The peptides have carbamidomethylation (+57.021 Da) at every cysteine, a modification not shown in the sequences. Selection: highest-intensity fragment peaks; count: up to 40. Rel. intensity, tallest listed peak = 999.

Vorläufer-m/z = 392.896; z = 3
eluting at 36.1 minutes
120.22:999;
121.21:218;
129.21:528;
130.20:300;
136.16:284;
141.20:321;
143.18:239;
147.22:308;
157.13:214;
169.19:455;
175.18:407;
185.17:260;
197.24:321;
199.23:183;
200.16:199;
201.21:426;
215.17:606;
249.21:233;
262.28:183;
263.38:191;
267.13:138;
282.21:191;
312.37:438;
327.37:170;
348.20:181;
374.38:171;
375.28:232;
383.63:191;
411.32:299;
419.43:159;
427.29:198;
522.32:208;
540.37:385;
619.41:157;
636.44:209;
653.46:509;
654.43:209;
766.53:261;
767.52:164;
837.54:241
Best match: EIPAIIEHVR
Est. probability: 99%
Modifications: none
Matched intensity: 40%
Backbone bonds with an ion: 4 of 9
Ion assignments:
ion	m/z
a2	215.17
y5	653.46
y8(3+) or a3	312.37
y1	175.18
y4	540.37
y3 or b4	411.32
y6 or b7	766.53
y7	837.54
y1-H2O	157.13
y5 iso1	654.43
y5-NH3	636.44
y4-H2O	522.32
y6(2+) or b7(2+)	383.63
y5(2+)	327.37
y7(2+)	419.43
b6-H2O	619.41

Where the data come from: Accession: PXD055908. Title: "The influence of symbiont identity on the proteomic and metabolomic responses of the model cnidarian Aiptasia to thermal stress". In terms of species, the sample is from Exaiptasia diaphana. Sample details: material: host tissue fraction (symbionts removed). Digestion of the proteins employed trypsin. Measured on Orbitrap Fusion Lumos (HCD). The fragment scans are low resolution (about ±0.5 m/z).